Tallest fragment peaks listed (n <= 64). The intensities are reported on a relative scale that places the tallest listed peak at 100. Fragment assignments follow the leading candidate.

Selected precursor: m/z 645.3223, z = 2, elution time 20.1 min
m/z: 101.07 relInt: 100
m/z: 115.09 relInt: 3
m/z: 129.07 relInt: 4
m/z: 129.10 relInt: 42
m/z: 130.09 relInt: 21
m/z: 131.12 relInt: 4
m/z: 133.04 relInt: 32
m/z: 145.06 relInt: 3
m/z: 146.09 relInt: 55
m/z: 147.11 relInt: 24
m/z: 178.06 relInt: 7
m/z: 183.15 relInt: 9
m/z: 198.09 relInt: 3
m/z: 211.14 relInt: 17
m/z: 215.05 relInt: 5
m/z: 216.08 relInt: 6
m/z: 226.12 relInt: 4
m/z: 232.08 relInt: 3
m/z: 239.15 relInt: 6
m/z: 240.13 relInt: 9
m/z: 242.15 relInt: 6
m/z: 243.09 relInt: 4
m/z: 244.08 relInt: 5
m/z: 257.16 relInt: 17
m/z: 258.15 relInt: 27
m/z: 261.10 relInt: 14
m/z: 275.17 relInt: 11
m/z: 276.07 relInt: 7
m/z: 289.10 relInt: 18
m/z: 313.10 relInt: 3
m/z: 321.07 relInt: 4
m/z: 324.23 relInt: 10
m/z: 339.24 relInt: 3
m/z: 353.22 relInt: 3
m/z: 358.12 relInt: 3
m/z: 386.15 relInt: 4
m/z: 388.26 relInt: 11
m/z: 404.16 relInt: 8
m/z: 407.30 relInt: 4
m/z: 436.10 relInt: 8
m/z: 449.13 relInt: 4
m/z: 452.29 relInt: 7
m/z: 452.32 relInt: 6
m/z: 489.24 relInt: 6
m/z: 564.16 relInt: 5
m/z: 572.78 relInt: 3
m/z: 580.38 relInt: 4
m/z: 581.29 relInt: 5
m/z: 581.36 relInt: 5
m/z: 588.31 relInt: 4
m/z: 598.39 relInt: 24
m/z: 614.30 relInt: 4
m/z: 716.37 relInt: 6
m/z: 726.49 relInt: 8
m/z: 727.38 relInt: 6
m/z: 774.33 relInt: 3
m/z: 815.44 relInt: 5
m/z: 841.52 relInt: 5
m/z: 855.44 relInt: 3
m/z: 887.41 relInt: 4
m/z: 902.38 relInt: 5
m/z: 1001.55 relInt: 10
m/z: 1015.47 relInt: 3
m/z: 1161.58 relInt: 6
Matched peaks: 147.11 -> y1 +K, 275.17 -> y2 +Q, 388.26 -> y3 +L, 598.39 -> y5 +PL, 726.49 -> y6 +K, 841.52 -> y7 +D, 1001.55 -> y8 +C(cam), 1161.58 -> y9 +C(cam), 581.29 -> y9^2+, 129.07 -> b1 +(cam)-A, 289.10 -> b2 +C(cam), 449.13 -> b3 +C(cam), 564.16 -> b4 +D, 902.38 -> b7 +KPL, 1015.47 -> b8 +L, 129.10 -> y1-H2O, 130.09 -> y1-NH3, 257.16 -> y2-H2O, 258.15 -> y2-NH3, 581.36 -> y5-NH3, 572.78 -> y9-NH3^2+, 386.15 -> b6-H2O^2+, 101.07 -> a1, 261.10 -> a2, 183.15 -> internal PL-CO, 211.14 -> internal PL, 242.15 -> internal LQ, 276.07 -> internal C(cam)D, 321.07 -> internal C(cam)C(cam), 324.23 -> internal PLL, 339.24 -> internal KPL, 404.16 -> internal C(cam)DK, 436.10 -> internal C(cam)C(cam)D, 452.29 -> internal PLLQ, 452.32 -> internal KPLL, 133.04 -> Imm-C(cam)
Candidates, best first:
1. (cam)-AC(cam)C(cam)DKPLLQK 0.90
PTMs: carbamidomethylation on the N-terminus, carbamidomethylation on C2 and carbamidomethylation on C3
Molecular formula: C53H92N16O17S2
Monoisotopic mass: 1288.6268 Da
Intensity explained: 74%
Backbone bonds with an ion: 8 of 9
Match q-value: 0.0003
Protein match: Albumin (ALB, P35747)
Taxon: Equus caballus
Measured neutral mass: 1288.630 Da

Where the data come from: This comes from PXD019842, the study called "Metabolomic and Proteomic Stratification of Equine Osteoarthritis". Species of origin: Equus caballus. The sample: material: synovial fluid; extract: native (no depletion). Proteolytic enzyme: trypsin. Source instrument: Q Exactive.